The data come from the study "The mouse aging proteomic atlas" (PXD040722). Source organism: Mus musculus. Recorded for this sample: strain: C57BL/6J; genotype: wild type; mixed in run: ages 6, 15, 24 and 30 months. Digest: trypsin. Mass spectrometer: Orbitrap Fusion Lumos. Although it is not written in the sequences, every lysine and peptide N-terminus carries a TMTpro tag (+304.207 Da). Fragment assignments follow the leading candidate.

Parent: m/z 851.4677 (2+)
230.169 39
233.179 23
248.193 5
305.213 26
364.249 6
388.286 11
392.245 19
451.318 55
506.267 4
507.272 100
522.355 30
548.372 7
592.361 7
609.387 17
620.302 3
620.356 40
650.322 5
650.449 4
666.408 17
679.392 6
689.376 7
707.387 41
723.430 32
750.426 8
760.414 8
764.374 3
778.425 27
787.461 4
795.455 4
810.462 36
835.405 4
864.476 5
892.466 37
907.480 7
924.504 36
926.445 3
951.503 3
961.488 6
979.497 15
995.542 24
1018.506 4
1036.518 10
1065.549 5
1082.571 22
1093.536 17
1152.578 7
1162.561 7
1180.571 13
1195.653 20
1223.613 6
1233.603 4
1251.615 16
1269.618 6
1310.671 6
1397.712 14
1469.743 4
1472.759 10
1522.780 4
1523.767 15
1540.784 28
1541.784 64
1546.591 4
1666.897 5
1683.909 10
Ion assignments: 305.21 = intact tag; 364.25 = a1; 392.25 = b1; 451.32 = y1; 507.27 = b2; 522.36 = y2; 592.36 = a3; 609.39 = y3; 620.36 = b3; 666.41 = y4; 679.39 = a4; 689.38 = b4-H2O; 707.39 = b4; 723.43 = y5; 750.43 = a5; 760.41 = b5-H2O; 778.43 = b5; 810.46 = y6; 864.48 = a6; 892.47 = b6; 907.48 = y7-NH3; 924.50 = y7; 951.50 = a7; 961.49 = b7-H2O; 979.50 = b7; 995.54 = y8; 1018.51 = b8-H2O; 1036.52 = b8; 1065.55 = y9-NH3; 1082.57 = y9; 1093.54 = b9; 1152.58 = a10; 1162.56 = b10-H2O; 1180.57 = b10; 1195.65 = y10; 1223.61 = a11; 1233.60 = b11-H2O; 1251.62 = b11; 1310.67 = y11
Rank 1: SDLSANSGGSAK 0.99
PTMs: only the fixed ones
Elemental formula: C58[13C]14H122N16[15N]4O26
Theoretical neutral mass: 1700.9190 Da
Precursor mass error: +1.1 ppm
Source protein: Sodium/potassium-transporting ATPase subunit gamma (Fxyd2, Q04646)
Protein's organism: Mus musculus
Termini: one end was not made by the enzyme